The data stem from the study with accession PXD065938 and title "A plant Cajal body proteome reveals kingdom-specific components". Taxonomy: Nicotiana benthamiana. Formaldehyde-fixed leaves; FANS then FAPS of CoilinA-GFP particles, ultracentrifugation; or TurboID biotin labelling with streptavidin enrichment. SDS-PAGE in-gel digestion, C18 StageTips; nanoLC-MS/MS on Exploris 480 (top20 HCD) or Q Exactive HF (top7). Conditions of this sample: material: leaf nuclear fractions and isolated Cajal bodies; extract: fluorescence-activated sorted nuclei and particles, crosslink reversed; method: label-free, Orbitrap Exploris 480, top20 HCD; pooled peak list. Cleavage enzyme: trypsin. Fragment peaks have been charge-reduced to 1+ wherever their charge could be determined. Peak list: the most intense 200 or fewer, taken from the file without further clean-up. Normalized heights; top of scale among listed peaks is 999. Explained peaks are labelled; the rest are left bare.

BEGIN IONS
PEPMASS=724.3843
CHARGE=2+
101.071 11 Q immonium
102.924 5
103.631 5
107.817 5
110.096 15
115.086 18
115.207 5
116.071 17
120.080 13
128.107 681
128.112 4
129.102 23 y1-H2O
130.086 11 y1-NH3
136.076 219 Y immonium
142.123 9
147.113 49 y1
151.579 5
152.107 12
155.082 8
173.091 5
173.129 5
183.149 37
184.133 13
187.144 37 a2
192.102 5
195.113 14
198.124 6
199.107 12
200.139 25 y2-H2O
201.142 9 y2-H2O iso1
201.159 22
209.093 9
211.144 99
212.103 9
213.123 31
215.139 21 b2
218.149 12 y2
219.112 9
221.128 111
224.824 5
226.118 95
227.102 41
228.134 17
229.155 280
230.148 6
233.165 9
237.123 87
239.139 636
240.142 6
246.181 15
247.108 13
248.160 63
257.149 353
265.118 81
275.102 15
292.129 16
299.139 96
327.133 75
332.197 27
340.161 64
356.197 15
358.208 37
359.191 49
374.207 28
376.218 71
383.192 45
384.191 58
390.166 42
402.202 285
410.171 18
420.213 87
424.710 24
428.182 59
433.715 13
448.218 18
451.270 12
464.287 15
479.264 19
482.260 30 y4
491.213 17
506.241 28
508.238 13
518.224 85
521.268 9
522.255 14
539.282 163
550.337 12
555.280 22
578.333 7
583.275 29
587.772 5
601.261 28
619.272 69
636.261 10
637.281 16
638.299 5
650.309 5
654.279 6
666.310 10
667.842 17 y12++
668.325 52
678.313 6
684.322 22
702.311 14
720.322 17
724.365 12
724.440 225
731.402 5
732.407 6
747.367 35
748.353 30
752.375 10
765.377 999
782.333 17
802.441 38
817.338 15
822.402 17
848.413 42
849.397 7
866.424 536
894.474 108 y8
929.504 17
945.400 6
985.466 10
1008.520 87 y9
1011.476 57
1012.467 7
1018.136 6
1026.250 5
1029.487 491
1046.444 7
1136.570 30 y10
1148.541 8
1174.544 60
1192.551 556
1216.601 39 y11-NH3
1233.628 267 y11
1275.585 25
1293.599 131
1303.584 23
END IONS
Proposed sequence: ITPQNPMAITYAK
Estimated confidence: 90%
Elemental formula: C65H106N16O19S
Precursor error: -0.0 ppm
Bond coverage: 8 of 12
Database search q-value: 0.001
Order not fixed by the main ion series: P6-I9, T10-Y11